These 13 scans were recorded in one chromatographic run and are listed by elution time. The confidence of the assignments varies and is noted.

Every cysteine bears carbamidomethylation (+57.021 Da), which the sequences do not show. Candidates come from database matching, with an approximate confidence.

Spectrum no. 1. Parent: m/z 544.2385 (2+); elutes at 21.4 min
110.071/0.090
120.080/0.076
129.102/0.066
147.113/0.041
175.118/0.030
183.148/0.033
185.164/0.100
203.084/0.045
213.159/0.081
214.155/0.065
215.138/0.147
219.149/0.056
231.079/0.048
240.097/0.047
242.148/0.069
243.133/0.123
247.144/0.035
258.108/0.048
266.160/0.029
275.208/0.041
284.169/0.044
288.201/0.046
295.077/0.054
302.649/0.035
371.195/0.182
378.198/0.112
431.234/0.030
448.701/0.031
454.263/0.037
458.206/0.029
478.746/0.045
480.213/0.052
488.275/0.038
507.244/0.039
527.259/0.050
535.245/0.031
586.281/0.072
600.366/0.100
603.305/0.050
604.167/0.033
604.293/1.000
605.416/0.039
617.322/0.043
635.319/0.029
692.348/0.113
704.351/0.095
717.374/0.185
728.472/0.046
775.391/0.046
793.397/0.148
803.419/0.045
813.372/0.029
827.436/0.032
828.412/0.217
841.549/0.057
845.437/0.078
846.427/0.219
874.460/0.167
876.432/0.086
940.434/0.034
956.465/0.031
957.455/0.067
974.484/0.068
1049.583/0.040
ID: M[+15.9949]M[+15.9949]TGGFFHK
Conf.: 0.90
Competing matches: n/a
Cleavages seen: 7 of 8 | Observed mass: 1086.462 Da | Residues whose order the peaks leave open: G5-F6
Marked peaks: 793.397 [y7]; 692.348 [y6]; 110.071 [imm H]; 876.432 [y8-CH4SO]; 120.080 [imm F]; 129.102 [y1-H2O]; 295.077 [b2]; 231.079 [b2-CH4SO]; 775.391 [y7-H2O]; 284.169 [y2]; 147.113 [y1]; 940.434 [y8]; 431.234 [y3]; 635.319 [y5]; 266.160 [y2-H2O]

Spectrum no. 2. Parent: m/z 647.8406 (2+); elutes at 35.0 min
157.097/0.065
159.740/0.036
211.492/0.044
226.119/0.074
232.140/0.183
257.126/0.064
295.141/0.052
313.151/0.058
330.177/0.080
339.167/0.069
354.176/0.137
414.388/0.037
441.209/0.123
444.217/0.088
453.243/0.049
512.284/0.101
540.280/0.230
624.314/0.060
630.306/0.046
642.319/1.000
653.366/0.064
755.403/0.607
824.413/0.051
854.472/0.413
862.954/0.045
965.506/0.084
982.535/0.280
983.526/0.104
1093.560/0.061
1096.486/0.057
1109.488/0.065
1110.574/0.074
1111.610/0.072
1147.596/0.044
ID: SPQQVLPTPDGR
Conf.: 0.99
Competing matches: n/a
Cleavages seen: 7 of 11 | Observed mass: 1293.667 Da | Residues whose order the peaks leave open: S1-P2, P7-T8, P9-D10, G11-R12
Marked peaks: 642.319 [y6]; 755.403 [y7]; 854.472 [y8]; 982.535 [y9]; 540.280 [b5]; 232.140 [y2]; 354.176 [int PQQ]; 441.209 [b4]; 512.284 [a5]; 444.217 [y4]; 965.506 [y9-NH3]; 226.119 [int PQ]; 1110.574 [y10]; 157.097 [a2]; 257.126 [int QQ]; 653.366 [b6]; 1093.560 [y10-NH3]; 624.314 [y6-H2O]; 313.151 [b3]; 295.141 [b3-H2O]; 453.243 [int PQQV]

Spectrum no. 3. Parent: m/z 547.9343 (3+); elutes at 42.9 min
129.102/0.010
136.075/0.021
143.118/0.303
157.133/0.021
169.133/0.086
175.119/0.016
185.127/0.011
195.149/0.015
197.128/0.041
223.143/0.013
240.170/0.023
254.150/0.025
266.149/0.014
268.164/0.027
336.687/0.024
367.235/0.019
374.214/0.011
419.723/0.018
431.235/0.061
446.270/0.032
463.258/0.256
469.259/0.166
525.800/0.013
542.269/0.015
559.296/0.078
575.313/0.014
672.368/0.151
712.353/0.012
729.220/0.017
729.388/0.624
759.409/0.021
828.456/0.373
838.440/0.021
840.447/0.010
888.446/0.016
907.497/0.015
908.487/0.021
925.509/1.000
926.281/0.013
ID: ALYSTAM[+15.9949]ESIQGGAAR
Conf.: 0.90
Competing matches: n/a
Cleavages seen: 8 of 15 | Observed mass: 1640.781 Da | Residues whose order the peaks leave open: A1-L2, Y3-M7, G13-A15
Marked peaks: 672.368 [y7]; 559.296 [y6]; 431.235 [y5]; 336.687 [y7 2+]; 136.075 [imm Y]; 759.409 [y8]; 157.133 [a2]; 175.119 [y1]; 888.446 [y9]; 185.127 [b2]; 374.214 [y4]

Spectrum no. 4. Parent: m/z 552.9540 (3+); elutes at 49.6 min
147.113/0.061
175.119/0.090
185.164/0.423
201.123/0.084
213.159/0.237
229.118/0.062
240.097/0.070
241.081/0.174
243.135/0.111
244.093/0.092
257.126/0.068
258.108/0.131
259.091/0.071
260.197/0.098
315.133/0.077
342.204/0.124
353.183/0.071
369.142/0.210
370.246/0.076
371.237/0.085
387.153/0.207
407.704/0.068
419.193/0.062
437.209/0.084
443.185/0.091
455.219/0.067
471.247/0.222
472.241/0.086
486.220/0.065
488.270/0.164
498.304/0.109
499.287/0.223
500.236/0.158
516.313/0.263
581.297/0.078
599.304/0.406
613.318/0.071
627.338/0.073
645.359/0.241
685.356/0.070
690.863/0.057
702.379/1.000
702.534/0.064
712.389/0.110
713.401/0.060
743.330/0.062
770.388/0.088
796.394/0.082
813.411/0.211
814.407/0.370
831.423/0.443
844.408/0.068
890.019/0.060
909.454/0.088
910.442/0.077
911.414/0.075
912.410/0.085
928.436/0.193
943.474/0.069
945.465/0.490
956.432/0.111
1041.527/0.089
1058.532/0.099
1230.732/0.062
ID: VLEEQINEGEQQLK
Conf.: 0.99
Competing matches: n/a
Cleavages seen: 11 of 13 | Observed mass: 1655.840 Da | Residues whose order the peaks leave open: V1-L2
Marked peaks: 702.379 [y6]; 945.465 [y8]; 831.423 [y7]; 185.164 [a2]; 599.304 [b5]; 516.313 [y4]; 645.359 [y5]; 213.159 [b2]; 499.287 [y4-NH3]; 471.247 [b4]; 813.411 [y7-H2O]; 369.142 [int EEQ-H2O]; 387.153 [int EEQ]; 928.436 [y8-NH3]; 241.081 [int EE-H2O]; 500.236 [int LEEQ]; 258.108 [int EQ]; 342.204 [b3]; 243.135 [int LE]; 712.389 [b6]; 498.304 [y4-H2O]; 260.197 [y2]; 244.093 [int NE]; 1041.527 [y9-NH3]; 770.388 [y13-H2O 2+]; 581.297 [b5-H2O]; 315.133 [int GEQ]; 370.246 [y3-H2O]; 259.091 [int EE]; 685.356 [y6-NH3]; 240.097 [int EQ-H2O]; 257.126 [int QQ]; 407.704 [y7-NH3 2+]; 147.113 [y1]

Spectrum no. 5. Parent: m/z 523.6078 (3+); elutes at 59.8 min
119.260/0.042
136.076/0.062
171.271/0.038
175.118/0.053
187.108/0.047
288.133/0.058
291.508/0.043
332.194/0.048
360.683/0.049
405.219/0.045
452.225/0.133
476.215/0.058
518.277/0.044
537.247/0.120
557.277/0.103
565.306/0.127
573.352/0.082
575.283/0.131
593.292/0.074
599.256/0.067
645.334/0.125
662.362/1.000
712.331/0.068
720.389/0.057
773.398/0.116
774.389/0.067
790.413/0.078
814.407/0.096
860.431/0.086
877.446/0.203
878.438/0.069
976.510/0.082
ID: STGTFVVSQPLNYR
Conf.: 0.99
Competing matches: n/a
Cleavages seen: 7 of 13 | Observed mass: 1567.802 Da | Residues whose order the peaks leave open: S1-V6, N12-Y13
Marked peaks: 662.362 [y5]; 877.446 [y7]; 452.225 [y3]; 575.283 [b6-H2O]; 565.306 [y4]; 645.334 [y5-NH3]; 773.398 [y6-NH3]; 860.431 [y7-NH3]; 976.510 [y8]; 790.413 [y6]; 593.292 [b6]; 136.076 [imm Y]; 476.215 [b5-H2O]; 175.118 [y1]; 187.108 [int VS]

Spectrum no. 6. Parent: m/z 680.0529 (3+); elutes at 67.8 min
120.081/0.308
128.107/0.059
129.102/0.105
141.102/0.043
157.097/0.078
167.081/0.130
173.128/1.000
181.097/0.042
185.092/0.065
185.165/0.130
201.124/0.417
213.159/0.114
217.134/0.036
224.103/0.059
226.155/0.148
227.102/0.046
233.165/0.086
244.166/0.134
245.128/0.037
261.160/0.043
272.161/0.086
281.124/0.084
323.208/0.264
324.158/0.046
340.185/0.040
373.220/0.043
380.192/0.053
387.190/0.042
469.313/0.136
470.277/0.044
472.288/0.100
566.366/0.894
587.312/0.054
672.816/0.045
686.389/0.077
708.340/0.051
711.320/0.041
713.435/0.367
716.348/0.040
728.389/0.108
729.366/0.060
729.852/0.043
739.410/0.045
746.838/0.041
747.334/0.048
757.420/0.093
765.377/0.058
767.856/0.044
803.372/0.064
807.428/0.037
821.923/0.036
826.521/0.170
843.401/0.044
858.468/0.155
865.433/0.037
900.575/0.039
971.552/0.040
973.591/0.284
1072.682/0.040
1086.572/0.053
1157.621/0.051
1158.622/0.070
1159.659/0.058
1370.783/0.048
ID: VIVLGTPAEEEGGGKIDLIK
Conf.: 0.60
Competing matches: n/a
Observed mass: 2037.137 Da
Marked peaks: 185.165 [a2]; 213.159 [b2]; 728.389 [y14 2+]; 129.102 [y1-H2O]; 1158.622 [y11]; 807.428 [y16 2+]

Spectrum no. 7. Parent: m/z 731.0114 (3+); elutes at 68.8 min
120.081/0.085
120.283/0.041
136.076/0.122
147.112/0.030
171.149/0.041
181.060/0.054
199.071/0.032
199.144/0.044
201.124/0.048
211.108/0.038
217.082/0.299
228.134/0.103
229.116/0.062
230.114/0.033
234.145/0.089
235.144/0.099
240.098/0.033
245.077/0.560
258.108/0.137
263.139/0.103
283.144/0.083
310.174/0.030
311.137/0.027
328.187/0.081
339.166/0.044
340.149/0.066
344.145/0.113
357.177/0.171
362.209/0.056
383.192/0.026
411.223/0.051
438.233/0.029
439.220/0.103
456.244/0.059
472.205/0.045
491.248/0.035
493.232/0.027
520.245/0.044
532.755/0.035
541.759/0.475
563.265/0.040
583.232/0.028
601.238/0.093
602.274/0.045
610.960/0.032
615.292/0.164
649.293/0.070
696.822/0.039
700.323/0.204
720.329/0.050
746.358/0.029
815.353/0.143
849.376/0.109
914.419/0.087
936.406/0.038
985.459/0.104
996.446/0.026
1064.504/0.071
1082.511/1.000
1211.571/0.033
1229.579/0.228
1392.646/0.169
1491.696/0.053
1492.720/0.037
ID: DEVQEVVYFPAVDHEAESK
Conf.: 0.99
Competing matches: n/a
Cleavages seen: 15 of 18 | Observed mass: 2190.012 Da | Residues whose order the peaks leave open: D1-E2, E15-E17
Marked peaks: 1082.511 [y10]; 245.077 [b2]; 541.759 [y10 2+]; 217.082 [a2]; 1229.579 [y11]; 700.323 [b6]; 357.177 [int EVQ]; 1392.646 [y12]; 615.292 [y11 2+]; 815.353 [y7]; 258.108 [int QE]; 136.076 [imm Y]; 344.145 [b3]; 985.459 [y9]; 228.134 [int VQ]; 263.139 [int VY]; 235.144 [int VY-CO]; 601.238 [b5]; 234.145 [y2]; 914.419 [y8]; 120.081 [imm F]; 283.144 [int YF-CO]; 328.187 [int EVV]; 1064.504 [y10-H2O]; 649.293 [int PAVDHE]; 229.116 [int EV]; 456.244 [int VQEV]; 362.209 [int VVY]; 1491.696 [b13]; 201.124 [int EV-CO]; 472.205 [b4]; 339.166 [int EVQ-H2O]; 199.144 [int VV]; 171.149 [int VV-CO]; 563.265 [y5]; 696.822 [y12 2+]; 211.108 [int EV-H2O]; 532.755 [y10-H2O 2+]; 491.248 [int EVVY]; 1211.571 [y11-H2O]; 230.114 [int QE-CO]; 240.098 [int QE-H2O]; 310.174 [int EVV-H2O]; 147.112 [y1]; 746.358 [y13 2+]; 583.232 [b5-H2O]; 493.232 [y9 2+]; 311.137 [int YF]; 383.192 [int PAVD]

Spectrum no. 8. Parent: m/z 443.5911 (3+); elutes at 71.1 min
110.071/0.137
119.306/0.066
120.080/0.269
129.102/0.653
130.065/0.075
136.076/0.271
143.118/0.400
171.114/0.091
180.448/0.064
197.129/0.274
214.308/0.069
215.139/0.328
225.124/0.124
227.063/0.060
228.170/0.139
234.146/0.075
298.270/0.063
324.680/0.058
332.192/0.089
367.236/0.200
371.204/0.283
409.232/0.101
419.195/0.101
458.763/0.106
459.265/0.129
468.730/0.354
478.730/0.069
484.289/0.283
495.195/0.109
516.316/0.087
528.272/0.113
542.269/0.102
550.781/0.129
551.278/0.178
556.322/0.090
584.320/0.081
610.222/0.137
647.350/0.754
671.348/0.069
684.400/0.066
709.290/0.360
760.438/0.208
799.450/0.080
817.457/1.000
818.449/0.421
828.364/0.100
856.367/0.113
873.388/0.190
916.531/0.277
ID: ELGIVGLYLHSK
Conf.: 0.99
Competing matches: n/a
Cleavages seen: 7 of 11 | Observed mass: 1327.751 Da | Residues whose order the peaks leave open: E1-I4, S11-K12
Marked peaks: 817.457 [y7]; 647.350 [y5]; 129.102 [y1-H2O]; 143.118 [int LG-CO]; 215.139 [a2]; 484.289 [y4]; 371.204 [y3]; 916.531 [y8]; 136.076 [imm Y]; 760.438 [y6]; 110.071 [imm H]; 225.124 [b2-H2O]; 458.763 [y8 2+]; 409.232 [y7 2+]; 171.114 [int LG]; 799.450 [y7-H2O]; 234.146 [y2]

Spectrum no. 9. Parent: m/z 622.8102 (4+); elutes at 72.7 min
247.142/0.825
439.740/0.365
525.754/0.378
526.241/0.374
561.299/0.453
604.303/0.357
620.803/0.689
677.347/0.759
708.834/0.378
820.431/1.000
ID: VFVLDEADVM[+15.9949]IATQGHQDQSIR
Conf.: 0.60
Competing matches: n/a
Observed mass: 2487.212 Da
Marked peaks: 247.142 [b2]; 677.347 [y12 2+]; 620.803 [y11 2+]; 525.754 [y9-H2O 2+]; 526.241 [y9-NH3 2+]

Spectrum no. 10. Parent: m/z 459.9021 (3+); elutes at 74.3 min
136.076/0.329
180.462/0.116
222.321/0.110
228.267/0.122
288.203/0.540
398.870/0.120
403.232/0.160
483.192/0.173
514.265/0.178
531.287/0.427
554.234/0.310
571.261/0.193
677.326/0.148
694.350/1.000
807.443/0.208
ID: AGNWAAIYQDIR
Conf.: 0.90
Competing matches: n/a
Cleavages seen: 5 of 11 | Observed mass: 1376.684 Da | Residues whose order the peaks leave open: A1-A6, I11-R12
Marked peaks: 694.350 [y5]; 288.203 [y2]; 531.287 [y4]; 136.076 [imm Y]; 554.234 [b6-NH3]; 571.261 [b6]; 514.265 [y4-NH3]; 403.232 [y3]; 677.326 [y5-NH3]

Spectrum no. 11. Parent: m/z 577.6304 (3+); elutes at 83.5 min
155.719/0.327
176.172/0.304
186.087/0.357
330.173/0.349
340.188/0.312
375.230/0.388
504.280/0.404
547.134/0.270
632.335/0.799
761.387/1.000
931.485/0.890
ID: GQFPELQGLEQEVTR
Conf.: 0.90
Competing matches: n/a
Cleavages seen: 6 of 14 | Observed mass: 1729.869 Da | Residues whose order the peaks leave open: G1-Q2, F3-Q7, G8-L9, V13-R15
Marked peaks: 761.387 [y6]; 931.485 [y8]; 632.335 [y5]; 504.280 [y4]; 375.230 [y3]; 186.087 [b2]; 340.188 [int PEL]

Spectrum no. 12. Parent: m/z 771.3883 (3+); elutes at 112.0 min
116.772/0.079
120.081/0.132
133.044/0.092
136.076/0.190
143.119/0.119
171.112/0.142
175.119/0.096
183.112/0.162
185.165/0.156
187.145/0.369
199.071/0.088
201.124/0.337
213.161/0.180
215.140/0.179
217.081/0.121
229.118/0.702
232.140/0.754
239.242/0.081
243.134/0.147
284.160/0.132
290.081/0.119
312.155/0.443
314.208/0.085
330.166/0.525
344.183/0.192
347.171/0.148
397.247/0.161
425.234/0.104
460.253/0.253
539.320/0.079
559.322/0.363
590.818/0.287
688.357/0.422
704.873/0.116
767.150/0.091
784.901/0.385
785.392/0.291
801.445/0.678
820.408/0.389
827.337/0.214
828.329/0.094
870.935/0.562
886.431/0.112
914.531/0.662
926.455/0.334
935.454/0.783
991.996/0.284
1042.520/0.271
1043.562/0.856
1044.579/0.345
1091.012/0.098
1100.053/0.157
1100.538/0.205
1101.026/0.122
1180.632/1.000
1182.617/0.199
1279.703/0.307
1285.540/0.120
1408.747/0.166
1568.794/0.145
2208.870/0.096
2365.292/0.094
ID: LDTLETACEVHEILEVLDGR
Conf.: 0.99
Competing matches: n/a
Cleavages seen: 18 of 19 | Observed mass: 2311.143 Da | Residues whose order the peaks leave open: L1-D2
Marked peaks: 1180.632 [y10]; 1043.562 [y9]; 935.454 [y16 2+]; 232.140 [y2]; 229.118 [b2]; 801.445 [y7]; 914.531 [y8]; 870.935 [y15 2+]; 330.166 [b3]; 312.155 [b3-H2O]; 688.357 [y6]; 820.408 [y14 2+]; 784.901 [y13 2+]; 187.145 [int TL-CO]; 559.322 [y5]; 201.124 [a2]; 926.455 [y16-H2O 2+]; 1279.703 [y11]; 590.818 [y10 2+]; 991.996 [y17 2+]; 1042.520 [y18 2+]; 460.253 [y4]; 344.183 [int TLE]; 213.161 [int VL]; 215.140 [int TL]; 1408.747 [y12]; 185.165 [int VL-CO]; 347.171 [y3]; 243.134 [int LE]; 1568.794 [y13]; 217.081 [int DT]; 290.081 [int CE]; 704.873 [y12 2+]; 425.234 [b4-H2O]; 175.119 [y1]; 133.044 [imm C(cam)]; 199.071 [int DT-H2O]

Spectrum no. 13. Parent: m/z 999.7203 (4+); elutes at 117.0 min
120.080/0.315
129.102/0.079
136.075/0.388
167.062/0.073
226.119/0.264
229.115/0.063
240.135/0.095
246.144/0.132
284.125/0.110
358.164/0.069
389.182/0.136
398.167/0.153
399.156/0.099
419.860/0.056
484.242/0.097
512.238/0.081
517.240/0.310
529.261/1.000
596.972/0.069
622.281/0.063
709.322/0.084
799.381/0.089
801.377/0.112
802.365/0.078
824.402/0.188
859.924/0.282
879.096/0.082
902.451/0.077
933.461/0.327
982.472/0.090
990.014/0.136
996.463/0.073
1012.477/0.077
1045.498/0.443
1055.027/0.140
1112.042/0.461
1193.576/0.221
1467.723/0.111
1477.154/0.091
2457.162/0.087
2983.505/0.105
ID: KEPEERPTFEYLQAFLEDYFTSTEPQYQPGENL
Conf.: 0.90
Competing matches: n/a
Cleavages seen: 10 of 32 | Observed mass: 3994.852 Da | Residues whose order the peaks leave open: K1-E4, E5-Q13, E17-D18, F20-E24, P25-Q28, P29-E31, N32-L33
Marked peaks: 529.261 [y5]; 1112.042 [b18 2+]; 1045.498 [y9]; 136.075 [imm Y]; 933.461 [b15 2+]; 120.080 [imm F]; 517.240 [int PQYQ]; 859.924 [b14 2+]; 226.119 [int PQ]; 1193.576 [b19 2+]; 824.402 [b13 2+]; 398.167 [int PGEN]; 990.014 [b16 2+]; 389.182 [int PQY]; 246.144 [y2]; 284.125 [int PGE]; 484.242 [b4]; 240.135 [b2-H2O]; 512.238 [y5-NH3]; 802.365 [y7-H2O]; 358.164 [y3-NH3]; 229.115 [y2-NH3]

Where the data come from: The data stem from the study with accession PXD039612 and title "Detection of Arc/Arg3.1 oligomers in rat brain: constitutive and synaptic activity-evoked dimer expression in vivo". The analysed material came from Rattus norvegicus. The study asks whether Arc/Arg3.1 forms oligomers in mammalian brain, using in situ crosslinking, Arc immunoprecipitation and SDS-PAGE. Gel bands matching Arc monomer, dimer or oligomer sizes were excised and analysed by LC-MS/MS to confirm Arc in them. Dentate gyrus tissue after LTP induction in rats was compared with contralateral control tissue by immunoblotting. DSG-crosslinked tissue lysates immunoprecipitated (anti-Arc antibody or nanobody), SDS-PAGE, Coomassie-stained bands excised, in-gel trypsin digest; nanoLC C18 with Exploris 480, FAIMS (CV -45/-65 V), DDA. Peptides were generated by digestion with trypsin. Which instrument and fragmentation? Orbitrap Exploris 480 and HCD.